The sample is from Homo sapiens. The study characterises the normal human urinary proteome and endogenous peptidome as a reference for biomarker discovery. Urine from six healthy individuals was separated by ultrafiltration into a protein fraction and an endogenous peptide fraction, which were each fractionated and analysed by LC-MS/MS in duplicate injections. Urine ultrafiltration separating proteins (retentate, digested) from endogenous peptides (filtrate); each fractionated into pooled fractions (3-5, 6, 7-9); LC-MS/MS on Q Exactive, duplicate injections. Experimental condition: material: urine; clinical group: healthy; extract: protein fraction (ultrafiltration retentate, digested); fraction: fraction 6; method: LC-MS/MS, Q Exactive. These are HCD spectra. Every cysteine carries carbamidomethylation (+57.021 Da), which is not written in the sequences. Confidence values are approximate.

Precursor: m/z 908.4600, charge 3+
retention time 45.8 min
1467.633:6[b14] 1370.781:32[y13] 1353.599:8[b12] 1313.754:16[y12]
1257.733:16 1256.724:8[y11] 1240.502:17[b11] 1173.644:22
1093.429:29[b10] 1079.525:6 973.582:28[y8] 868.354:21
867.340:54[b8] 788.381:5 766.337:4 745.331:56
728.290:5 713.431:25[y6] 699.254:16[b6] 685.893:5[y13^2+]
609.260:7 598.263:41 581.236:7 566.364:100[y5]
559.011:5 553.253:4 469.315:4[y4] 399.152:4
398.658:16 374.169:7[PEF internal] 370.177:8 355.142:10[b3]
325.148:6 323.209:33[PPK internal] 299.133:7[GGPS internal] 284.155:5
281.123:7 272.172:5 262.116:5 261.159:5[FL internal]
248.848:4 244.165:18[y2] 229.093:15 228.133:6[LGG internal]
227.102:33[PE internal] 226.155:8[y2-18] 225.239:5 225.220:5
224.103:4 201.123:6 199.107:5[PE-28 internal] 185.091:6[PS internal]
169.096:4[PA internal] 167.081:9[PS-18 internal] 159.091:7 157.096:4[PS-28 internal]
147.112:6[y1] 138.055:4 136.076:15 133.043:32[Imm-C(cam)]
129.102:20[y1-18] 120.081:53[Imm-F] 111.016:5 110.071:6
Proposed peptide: PPCPSCPAPEFLGGPSVFLFPPKPK, probability 99%
Formula: C129H191N29O32S2; Precursor mass error: -2.6 ppm; Protein match: Immunoglobulin heavy constant gamma 4 (IGHG4, P01861); Location: 104-128